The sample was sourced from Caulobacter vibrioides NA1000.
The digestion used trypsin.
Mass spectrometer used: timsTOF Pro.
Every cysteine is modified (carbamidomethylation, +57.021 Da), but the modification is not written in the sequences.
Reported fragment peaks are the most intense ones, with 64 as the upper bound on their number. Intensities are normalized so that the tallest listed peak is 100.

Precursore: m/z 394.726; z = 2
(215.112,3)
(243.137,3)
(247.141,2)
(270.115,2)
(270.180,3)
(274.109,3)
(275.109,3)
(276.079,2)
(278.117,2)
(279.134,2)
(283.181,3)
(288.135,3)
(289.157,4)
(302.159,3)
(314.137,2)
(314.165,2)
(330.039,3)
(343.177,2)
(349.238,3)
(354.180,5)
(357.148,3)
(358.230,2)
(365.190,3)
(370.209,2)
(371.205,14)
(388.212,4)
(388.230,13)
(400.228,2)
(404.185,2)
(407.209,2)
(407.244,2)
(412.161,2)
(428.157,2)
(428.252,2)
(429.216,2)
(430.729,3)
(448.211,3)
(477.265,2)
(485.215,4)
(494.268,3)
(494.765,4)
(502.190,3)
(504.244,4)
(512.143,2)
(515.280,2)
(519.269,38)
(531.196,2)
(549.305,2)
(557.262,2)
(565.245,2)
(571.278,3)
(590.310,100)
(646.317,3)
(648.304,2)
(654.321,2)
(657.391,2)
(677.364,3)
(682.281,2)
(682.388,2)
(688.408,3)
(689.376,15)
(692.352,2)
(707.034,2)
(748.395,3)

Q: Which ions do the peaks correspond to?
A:
* 215.112 = y2-NH3+
* 270.180 = b3+
* 288.135 = int MVG
* 289.157 = y3+
* 371.205 = y4-NH3+
* 388.230 = y4+
* 519.269 = y5+
* 590.310 = y6+
* 689.376 = y7+

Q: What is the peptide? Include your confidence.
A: VVAMVGGR
ID confidence: 99%

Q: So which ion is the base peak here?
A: Ion: y6+. m/z: 590.310. Corresponds to the last 6 residues (AMVGGR), charge 1+.

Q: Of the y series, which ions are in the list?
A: y3, y4, y5, y6 and y7.

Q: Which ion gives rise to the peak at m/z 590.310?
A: mz=590.310; ion=y6+; description=the last 6 residues (AMVGGR), charge 1+

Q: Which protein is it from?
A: Multimodular transpeptidase-transglycosylase PBP 1A (pbp1A, A0A0H3C701), residues 491 to 498.